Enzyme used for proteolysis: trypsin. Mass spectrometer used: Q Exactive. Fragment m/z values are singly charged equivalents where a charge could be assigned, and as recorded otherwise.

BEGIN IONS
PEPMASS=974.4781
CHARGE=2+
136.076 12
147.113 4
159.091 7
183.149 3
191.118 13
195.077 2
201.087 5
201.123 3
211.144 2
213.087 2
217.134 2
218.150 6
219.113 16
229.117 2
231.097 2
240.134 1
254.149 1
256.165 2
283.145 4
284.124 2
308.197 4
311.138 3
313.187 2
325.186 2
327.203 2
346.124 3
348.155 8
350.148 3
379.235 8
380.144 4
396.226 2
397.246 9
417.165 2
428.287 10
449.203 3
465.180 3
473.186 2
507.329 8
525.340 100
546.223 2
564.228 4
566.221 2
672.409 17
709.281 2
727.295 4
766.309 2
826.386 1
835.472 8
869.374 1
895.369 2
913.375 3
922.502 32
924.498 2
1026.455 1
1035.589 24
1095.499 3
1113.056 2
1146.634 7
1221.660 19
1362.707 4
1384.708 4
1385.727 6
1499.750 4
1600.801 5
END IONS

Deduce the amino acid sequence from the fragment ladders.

The precursor ion at m/z 974.4781 carries charge 2+, so its neutral mass is 1946.942 Da.

y series, C-terminal end first, starting from the mass of water plus a proton (19.018):
y1 147.113: +128.095 = K
y2 218.150: +71.037 = A
y4 428.287: +210.137 = a gap that could be L/I + P
y5 525.340: +97.053 = P
y6 672.409: +147.069 = F
y7 835.472: +163.063 = Y
y8 922.502: +87.030 = S
y9 1035.589: +113.087 = L/I
y10 1221.660: +186.071 = W
y12 1499.750: +278.090 = a gap that could be D + Y, or F + M, or M + M(+15.99)
y13 1600.801: +101.051 = T
Subtracting the last y ion from MH+: 347.15 = an unassigned stretch

The b-ion series, read from the N-terminus, with a start of 1.007 (one proton):
b2 219.113: +218.106 = a gap that could be A + F
b3 348.155: +129.042 = E
b4 449.203: +101.048 = T
b5 564.228: +115.025 = D
b6 727.295: +163.067 = Y
b7 913.375: +186.080 = W
b8 1026.455: +113.080 = L/I

The steps fix <gap 218.106>ETDYWLSYFP<gap 210.137>AK, where a mass stands for residues that they leave open. L stands for leucine or isoleucine, which have the same mass.

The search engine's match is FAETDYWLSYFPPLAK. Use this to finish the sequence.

- FA: calculated 218.106, observed 218.106
- PL: calculated 210.137, observed 210.137
Peptide mass: 1946.945 Da (calculated).

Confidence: 99%
Ion assignments: 147.113 is y1 | 218.150 is y2 | 428.287 is y4 | 525.340 is y5 | 672.409 is y6 | 835.472 is y7 | 922.502 is y8 | 1035.589 is y9 | 1221.660 is y10 | 1499.750 is y12 | 1600.801 is y13 | 219.113 is b2 | 348.155 is b3 | 449.203 is b4 | 564.228 is b5 | 727.295 is b6 | 913.375 is b7 | 1026.455 is b8 | 201.123 is y2-NH3 | 546.223 is b5-H2O | 709.281 is b6-H2O | 895.369 is b7-H2O | 191.118 is a2 | 183.149 is internal PL-CO | 201.087 is internal AE | 211.144 is internal PL | 213.087 is internal ET-H2O | 231.097 is internal ET | 283.145 is internal YF-CO | 308.197 is internal PPL | 311.138 is internal YF | 346.124 is internal ETD | 350.148 is internal YW | 379.235 is internal PPLA | 380.144 is internal TDY | 417.165 is internal AETD | 465.180 is internal DYW | 566.221 is internal TDYW | 136.076 is imm Y | 159.091 is imm W